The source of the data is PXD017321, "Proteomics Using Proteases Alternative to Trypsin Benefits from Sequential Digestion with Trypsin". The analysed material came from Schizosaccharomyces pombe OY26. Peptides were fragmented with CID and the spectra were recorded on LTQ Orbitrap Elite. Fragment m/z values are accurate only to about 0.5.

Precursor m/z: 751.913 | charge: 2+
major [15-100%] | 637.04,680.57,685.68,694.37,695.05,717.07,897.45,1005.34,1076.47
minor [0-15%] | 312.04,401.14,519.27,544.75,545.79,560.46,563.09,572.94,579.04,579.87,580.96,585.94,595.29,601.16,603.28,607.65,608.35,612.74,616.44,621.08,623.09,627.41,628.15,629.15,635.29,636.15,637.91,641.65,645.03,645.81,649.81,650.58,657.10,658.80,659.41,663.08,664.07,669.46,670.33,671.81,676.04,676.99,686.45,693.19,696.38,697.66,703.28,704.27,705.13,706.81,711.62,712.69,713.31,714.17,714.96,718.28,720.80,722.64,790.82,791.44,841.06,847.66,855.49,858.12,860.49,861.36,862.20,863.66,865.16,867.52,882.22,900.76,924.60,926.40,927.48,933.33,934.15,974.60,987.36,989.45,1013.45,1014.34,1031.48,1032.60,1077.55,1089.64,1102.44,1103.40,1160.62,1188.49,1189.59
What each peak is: 312.04 = b3, 627.41 = a6, 637.04 = y12-H2O^2, 685.68 = y13-H2O^2 or b13-H2O^2, 694.37 = y13^2 or b13^2, 855.49 = b8, 926.40 = b9, 927.48 = b9 M+1, 1089.64 = b10
Best match: DPVSKKVTAYVQAP
Est. probability: 0.95
Other possibilities: -
Molecular formula: C68H111N17O21
Backbone bonds with an ion: 4 of 13
Species: Schizosaccharomyces pombe
Observed mass: 1501.811 Da